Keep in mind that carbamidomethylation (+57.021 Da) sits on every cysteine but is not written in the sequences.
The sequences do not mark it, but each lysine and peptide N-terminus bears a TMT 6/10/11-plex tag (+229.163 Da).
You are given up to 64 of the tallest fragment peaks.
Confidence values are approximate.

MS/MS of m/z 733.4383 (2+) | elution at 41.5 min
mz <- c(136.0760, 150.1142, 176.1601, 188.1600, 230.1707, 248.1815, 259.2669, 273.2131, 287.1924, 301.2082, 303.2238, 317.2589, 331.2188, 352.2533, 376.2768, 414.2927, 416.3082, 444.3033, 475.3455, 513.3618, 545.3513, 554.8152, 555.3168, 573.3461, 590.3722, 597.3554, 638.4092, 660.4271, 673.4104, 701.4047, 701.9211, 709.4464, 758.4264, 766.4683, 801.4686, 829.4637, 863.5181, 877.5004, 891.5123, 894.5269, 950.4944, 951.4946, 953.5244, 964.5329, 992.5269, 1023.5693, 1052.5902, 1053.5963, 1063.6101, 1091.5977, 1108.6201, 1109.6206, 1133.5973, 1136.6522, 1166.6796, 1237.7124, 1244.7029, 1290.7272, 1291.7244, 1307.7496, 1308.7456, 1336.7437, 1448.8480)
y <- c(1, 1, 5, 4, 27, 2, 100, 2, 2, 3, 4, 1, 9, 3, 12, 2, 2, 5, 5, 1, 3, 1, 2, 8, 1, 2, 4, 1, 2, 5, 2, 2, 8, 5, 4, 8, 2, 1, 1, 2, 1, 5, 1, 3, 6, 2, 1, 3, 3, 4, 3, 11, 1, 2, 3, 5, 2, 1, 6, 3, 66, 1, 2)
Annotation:
intact tag	230.17
y1	376.28
b1	301.21
a6	863.52
b2	414.29
a1	273.21
y6	953.52
b6	891.51
b3	513.36
y7	1052.59
Likeliest peptide: AIVVQEAQK + a sodium ion in place of a proton (+21.982 Da) (site open)
Est. probability: 40%
Observed mass: 1464.862 Da

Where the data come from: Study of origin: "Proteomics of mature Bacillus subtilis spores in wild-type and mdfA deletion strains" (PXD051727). Taxon: Bacillus subtilis PY79. Conditions of this sample: strain: PY79; material: mature spores; extract: high pH reversed-phase peptide fraction; fraction: 4. The proteins underwent trypsin digestion. The mass spectrometer used for acquisition was Orbitrap Fusion.